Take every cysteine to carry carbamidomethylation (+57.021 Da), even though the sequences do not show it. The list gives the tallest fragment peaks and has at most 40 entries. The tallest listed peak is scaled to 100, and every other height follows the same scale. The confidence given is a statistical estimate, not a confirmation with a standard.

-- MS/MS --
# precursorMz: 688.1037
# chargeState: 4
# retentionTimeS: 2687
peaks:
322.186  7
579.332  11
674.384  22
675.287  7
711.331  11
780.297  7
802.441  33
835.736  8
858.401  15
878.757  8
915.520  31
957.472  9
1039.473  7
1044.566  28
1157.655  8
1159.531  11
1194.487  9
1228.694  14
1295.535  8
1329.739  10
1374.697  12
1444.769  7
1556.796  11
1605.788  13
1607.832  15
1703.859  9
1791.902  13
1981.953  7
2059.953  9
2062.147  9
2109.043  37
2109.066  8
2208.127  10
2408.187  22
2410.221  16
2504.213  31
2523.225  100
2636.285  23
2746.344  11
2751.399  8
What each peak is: 674.38 (y5); 802.44 (y6 +Q); 915.52 (y7 +I); 1044.57 (y8 +E); 1157.66 (y9 +L); 579.33 (y9^2+); 1228.69 (y10 +A); 1329.74 (y11 +T); 1444.77 (y12 +D); 1607.83 (y13 +Y); 2109.04 (y17); 2408.19 (y20 +EAV); 2523.23 (y21 +D); 2636.29 (y22 +L)
Matches:
  LLDEAVKEEDYDTALEIQEEIKR, 0.99
PTMs: none
Explained intensity: 57%
Backbone bonds with an ion: 13 of 22
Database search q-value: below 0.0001
Organism: Chryseobacterium nematophagum
Measured neutral mass: 2748.386 Da
Residues the ladder does not order: E4-V6, K7-D10, E19-R23

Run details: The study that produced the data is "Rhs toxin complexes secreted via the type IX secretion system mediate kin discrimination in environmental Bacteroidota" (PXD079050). The sample originates from Chryseobacterium nematophagum. Sample details: material: culture supernatant (secreted proteins); time: overnight culture; extract: TCA precipitation. Digest: trypsin. Run on timsTOF HT.